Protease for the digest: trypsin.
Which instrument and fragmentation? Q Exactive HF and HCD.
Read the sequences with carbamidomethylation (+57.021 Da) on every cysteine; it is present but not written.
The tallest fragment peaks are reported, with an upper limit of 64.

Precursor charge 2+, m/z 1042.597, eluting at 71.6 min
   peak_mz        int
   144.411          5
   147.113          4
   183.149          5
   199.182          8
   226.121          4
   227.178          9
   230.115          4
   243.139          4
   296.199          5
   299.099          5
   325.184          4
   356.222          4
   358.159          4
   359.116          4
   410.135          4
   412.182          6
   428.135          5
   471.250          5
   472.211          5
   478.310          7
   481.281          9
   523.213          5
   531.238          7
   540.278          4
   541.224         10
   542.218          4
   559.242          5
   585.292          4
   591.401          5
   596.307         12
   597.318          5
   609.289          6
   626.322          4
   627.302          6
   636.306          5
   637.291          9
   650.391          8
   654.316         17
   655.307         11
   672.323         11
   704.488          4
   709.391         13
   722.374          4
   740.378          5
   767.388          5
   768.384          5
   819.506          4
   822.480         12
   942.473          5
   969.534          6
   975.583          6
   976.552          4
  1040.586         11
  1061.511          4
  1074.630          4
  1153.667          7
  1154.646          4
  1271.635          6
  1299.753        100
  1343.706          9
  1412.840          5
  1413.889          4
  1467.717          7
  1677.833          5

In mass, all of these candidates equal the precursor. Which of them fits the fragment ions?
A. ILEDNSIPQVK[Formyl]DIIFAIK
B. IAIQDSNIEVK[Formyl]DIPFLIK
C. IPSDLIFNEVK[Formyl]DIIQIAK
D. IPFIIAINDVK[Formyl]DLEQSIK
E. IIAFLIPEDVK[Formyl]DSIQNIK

A (ILEDNSIPQVK[Formyl]DIIFAIK).

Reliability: 0.90
Fragment annotation:
147.113 y1
199.182 a2
226.121 int. PQ
227.178 b2
356.222 b3
471.250 b4
478.310 y4
481.281 int. PQVK[Formyl]
585.292 b5
591.401 y5
596.307 int. PQVK[Formyl]D
650.391 y11^2
654.316 b6-H2O
655.307 b6-NH3
672.323 b6
704.488 y6
709.391 int. PQVK[Formyl]DI
767.388 b7-H2O
768.384 b7-NH3
819.506 y7
969.534 b17^2
975.583 y8
1299.753 y11
1412.840 y12